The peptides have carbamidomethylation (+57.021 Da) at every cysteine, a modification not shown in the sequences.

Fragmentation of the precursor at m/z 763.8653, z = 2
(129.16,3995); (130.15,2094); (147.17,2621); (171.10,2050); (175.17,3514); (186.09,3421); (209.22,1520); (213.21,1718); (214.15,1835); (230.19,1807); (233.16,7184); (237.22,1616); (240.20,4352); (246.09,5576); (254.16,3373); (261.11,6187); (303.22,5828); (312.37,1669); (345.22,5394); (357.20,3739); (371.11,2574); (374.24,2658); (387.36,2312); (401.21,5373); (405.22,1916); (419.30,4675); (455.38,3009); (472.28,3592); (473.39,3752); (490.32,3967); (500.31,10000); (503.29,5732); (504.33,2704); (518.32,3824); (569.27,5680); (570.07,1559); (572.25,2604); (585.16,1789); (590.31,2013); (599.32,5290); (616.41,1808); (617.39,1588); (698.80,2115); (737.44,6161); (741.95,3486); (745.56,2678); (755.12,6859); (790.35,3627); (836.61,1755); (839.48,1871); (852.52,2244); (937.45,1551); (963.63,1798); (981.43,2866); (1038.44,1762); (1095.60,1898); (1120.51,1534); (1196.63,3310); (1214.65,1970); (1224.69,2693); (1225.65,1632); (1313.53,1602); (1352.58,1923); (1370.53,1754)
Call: IFEREDFTGEGAR, 99%
Formula: C66H99N19O23
Monoisotopic mass: 1525.7161 Da
Mass error: -0.0 ppm
Matched intensity: 38%
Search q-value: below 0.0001
Protein match: Acyl-acyl-carrier protein desaturase DesA1 (des, I7FL78)
Protein's organism: Mycolicibacterium smegmatis
Observed mass: 1525.716 Da
Matched peaks: y1 = 175.17, a2 = 233.16, y2 = 246.09, b2 = 261.11, y3 = 303.22, a4 = 518.32, y10++ = 569.27, y6-H2O = 572.25, y6 = 590.31, y7 = 737.44, precursor-H2O++ = 755.12, b6 = 790.35, y8 = 852.52, b7 = 937.45, y9 = 981.43, b8 = 1038.44, b9 = 1095.60, y10-NH3 = 1120.51, b10 = 1224.69, b10 iso1 = 1225.65, b12 = 1352.58

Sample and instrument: Organism(s): Mycolicibacterium smegmatis. Digestion of the proteins employed trypsin. Mass spectrometer: Orbitrap Fusion. Fragment tolerance: 0.5 m/z.